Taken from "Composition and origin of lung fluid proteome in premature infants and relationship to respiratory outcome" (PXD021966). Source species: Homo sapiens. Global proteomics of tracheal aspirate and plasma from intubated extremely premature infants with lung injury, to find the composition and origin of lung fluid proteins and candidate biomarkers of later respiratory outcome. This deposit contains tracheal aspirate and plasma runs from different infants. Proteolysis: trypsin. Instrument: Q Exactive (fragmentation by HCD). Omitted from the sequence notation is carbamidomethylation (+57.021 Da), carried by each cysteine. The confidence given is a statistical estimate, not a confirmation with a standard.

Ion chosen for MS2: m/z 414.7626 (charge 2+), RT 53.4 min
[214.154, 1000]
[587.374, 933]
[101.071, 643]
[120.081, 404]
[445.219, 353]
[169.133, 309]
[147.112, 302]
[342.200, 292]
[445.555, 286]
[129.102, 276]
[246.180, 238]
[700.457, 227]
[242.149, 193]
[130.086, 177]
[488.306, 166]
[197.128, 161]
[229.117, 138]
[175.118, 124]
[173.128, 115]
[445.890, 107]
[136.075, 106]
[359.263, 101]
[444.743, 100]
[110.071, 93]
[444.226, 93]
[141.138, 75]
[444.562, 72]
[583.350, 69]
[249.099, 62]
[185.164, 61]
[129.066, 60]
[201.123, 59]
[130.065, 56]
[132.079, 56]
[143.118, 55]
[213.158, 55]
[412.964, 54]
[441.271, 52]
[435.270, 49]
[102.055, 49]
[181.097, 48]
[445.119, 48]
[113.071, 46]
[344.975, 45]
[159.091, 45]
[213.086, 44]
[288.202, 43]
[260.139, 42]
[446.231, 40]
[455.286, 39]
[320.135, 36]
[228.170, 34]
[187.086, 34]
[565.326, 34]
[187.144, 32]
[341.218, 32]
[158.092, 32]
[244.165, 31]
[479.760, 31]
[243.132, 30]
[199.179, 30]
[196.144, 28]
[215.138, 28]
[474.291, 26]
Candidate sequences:
#1 QILLDVK 98%
PTMs: none
Formula: C38H69N9O11
Monoisotopic mass: 827.5117 Da
Precursor error: -1.2 ppm
Intensity explained: 53%
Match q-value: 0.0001
Taxon: Homo sapiens
Precursor neutral mass: 827.511 Da
Fragment annotation:
[214.154, 1000] a2
[587.374, 933] y5
[101.071, 643] a1
[120.081, 404] ?
[445.219, 353] ?
[169.133, 309] ?
[147.112, 302] y1
[342.200, 292] LLD internal
[445.555, 286] ?
[129.102, 276] y1-H2O
[246.180, 238] y2
[700.457, 227] y6
[242.149, 193] b2
[130.086, 177] y1-NH3
[488.306, 166] ?
[197.128, 161] ?
[229.117, 138] LD internal
[175.118, 124] ?
[173.128, 115] ?
[445.890, 107] ?
[136.075, 106] ?
[359.263, 101] ?
[444.743, 100] ?
[110.071, 93] ?
[444.226, 93] ?
[141.138, 75] ?
[444.562, 72] ?
[583.350, 69] ?
[249.099, 62] ?
[185.164, 61] ?
[129.066, 60] ?
[201.123, 59] LD-CO internal
[130.065, 56] ?
[132.079, 56] ?
[143.118, 55] ?
[213.158, 55] ?
[412.964, 54] ?
[441.271, 52] LLDV internal
[435.270, 49] ?
[102.055, 49] ?
[181.097, 48] ?
[445.119, 48] ?
[113.071, 46] ?
[344.975, 45] ?
[159.091, 45] ?
[213.086, 44] ?
[288.202, 43] ?
[260.139, 42] ?
[446.231, 40] ?
[455.286, 39] ILLD internal
[320.135, 36] ?
[228.170, 34] y2-H2O
[187.086, 34] ?
[565.326, 34] ?
[187.144, 32] ?
[341.218, 32] ?
[158.092, 32] ?
[244.165, 31] ?
[479.760, 31] ?
[243.132, 30] ?
[199.179, 30] ?
[196.144, 28] ?
[215.138, 28] ?
[474.291, 26] y4